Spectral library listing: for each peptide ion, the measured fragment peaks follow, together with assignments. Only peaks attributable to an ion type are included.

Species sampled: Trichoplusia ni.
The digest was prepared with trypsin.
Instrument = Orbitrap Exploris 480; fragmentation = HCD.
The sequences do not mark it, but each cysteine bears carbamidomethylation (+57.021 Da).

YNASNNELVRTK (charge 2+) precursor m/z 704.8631
m/z 129.102 intensidad 10 <y1-H2O>
m/z 130.086 intensidad 4 <y1-NH3>
m/z 136.076 intensidad 100 <immonium Y>
m/z 147.113 intensidad 6 <y1>
m/z 158.092 intensidad 6 <int NA-CO>
m/z 186.087 intensidad 7 <int NA>
m/z 230.150 intensidad 2 <y2-H2O>
m/z 244.092 intensidad 2 <int NE>
m/z 248.160 intensidad 6 <y2>
m/z 250.118 intensidad 13 <a2>
m/z 255.108 intensidad 2 <int NAS-H2O>
m/z 261.087 intensidad 15 <b2-NH3>
m/z 273.118 intensidad 3 <int NAS>
m/z 278.113 intensidad 68 <b2>
m/z 331.140 intensidad 3 <b3-H2O>
m/z 349.150 intensidad 20 <b3>
m/z 386.252 intensidad 2 <y3-H2O>
m/z 387.162 intensidad 2 <int NASN>
m/z 387.233 intensidad 3 <y3-NH3>
m/z 404.261 intensidad 28 <y3>
m/z 418.171 intensidad 2 <b4-H2O>
m/z 487.271 intensidad 2 <y8++>
m/z 503.330 intensidad 16 <y4>
m/z 530.791 intensidad 8 <y9++>
m/z 557.304 intensidad 3 <y10-H2O++>
m/z 557.801 intensidad 4 <y10-NH3++>
m/z 566.310 intensidad 14 <y10++>
m/z 614.818 intensidad 6 <y11-NH3++>
m/z 616.413 intensidad 22 <y5>
m/z 623.331 intensidad 18 <y11++>
m/z 696.352 intensidad 13 <precursor-NH3++>
m/z 727.445 intensidad 5 <y6-H2O>
m/z 745.457 intensidad 17 <y6>
m/z 842.474 intensidad 5 <y7-NH3>
m/z 859.501 intensidad 24 <y7>
m/z 956.524 intensidad 8 <y8-NH3>
m/z 973.542 intensidad 30 <y8>
m/z 1042.563 intensidad 2 <y9-H2O>
m/z 1043.551 intensidad 10 <y9-NH3>
m/z 1060.573 intensidad 51 <y9>
m/z 1113.604 intensidad 3 <y10-H2O>
m/z 1114.582 intensidad 9 <y10-NH3>
m/z 1131.610 intensidad 53 <y10>
m/z 1228.633 intensidad 4 <y11-NH3>
m/z 1245.653 intensidad 11 <y11>
Certainty: 0.99